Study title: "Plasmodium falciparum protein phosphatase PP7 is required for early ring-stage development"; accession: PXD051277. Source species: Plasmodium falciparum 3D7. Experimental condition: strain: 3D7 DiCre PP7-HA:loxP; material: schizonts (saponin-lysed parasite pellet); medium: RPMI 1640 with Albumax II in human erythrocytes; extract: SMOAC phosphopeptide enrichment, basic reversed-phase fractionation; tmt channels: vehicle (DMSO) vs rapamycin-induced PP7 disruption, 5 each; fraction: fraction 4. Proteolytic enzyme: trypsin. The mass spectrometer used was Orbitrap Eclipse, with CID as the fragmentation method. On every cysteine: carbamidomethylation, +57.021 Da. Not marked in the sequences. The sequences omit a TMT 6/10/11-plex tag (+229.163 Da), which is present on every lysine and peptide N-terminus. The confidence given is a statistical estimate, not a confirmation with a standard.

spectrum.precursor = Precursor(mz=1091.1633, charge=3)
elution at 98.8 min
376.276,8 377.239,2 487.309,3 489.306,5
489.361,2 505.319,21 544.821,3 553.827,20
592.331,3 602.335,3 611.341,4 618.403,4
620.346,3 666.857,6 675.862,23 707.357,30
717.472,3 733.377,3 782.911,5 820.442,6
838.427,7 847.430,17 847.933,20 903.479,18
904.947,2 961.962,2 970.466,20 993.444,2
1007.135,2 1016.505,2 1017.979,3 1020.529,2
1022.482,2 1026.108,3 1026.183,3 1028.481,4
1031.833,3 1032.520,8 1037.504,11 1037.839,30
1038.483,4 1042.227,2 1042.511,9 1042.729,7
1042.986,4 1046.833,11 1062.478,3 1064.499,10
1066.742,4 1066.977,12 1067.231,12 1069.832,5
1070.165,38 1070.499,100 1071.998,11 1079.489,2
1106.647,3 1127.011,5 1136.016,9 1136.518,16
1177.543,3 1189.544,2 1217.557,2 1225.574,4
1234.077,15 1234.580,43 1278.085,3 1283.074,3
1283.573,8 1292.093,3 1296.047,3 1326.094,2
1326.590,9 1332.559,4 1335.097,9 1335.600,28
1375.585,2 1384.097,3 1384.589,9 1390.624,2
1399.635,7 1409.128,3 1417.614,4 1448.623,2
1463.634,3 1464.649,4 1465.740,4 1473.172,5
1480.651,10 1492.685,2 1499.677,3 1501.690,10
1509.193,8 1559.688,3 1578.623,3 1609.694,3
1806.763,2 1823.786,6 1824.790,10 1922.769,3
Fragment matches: y1+ = 376.276, y2+ = 505.319, y3+ = 620.346, y4++ = 489.306, y5+ = 1106.647, y5++ = 553.827, y6++ = 611.341, y7++ = 675.862, y8+ = 1465.740, y8++ = 733.377, y9++ = 782.911, y10++ = 847.430, y11++ = 904.947, y12++ = 970.466, y17++ = 1283.074, b1+ = 377.239, b3+ = 592.331, b4+ = 707.357, b5+ = 820.442, b9+ = 1332.559, b11+ = 1578.623, b19++ = 1384.097, y2-H2O+ = 487.309, y3-H2O+ = 602.335, y5-H2O++ = 544.821, y7-H2O++ = 666.857, y10-H2O++ = 838.427, y12-NH3++ = 961.962, y15-H3PO4++ = 1127.011, y16-H3PO4++ = 1177.543, y17-H3PO4++ = 1234.077, b6-H2O+ = 903.479, b7-H2O+ = 1032.520, b9-H3PO4+ = 1234.580, b11-H3PO4+ = 1480.651, b12-H3PO4+ = 1609.694, b14-H3PO4+ = 1823.786, b19-H3PO4++ = 1335.097, y10++ M+1 = 847.933, y17++ M+1 = 1283.573, b19-H3PO4++ M+1 = 1335.600, b19++ M+1 = 1384.589, b14-H3PO4+ M+1 = 1824.790
Rank 1: FNTDLTES(+79.97)DMDEVDEDEKDEK, probability 50%; FNTDLT(+79.97)ESDMDEVDEDEKDEK, probability 50%
Same sequence; the site is what is uncertain.
Organism: Plasmodium falciparum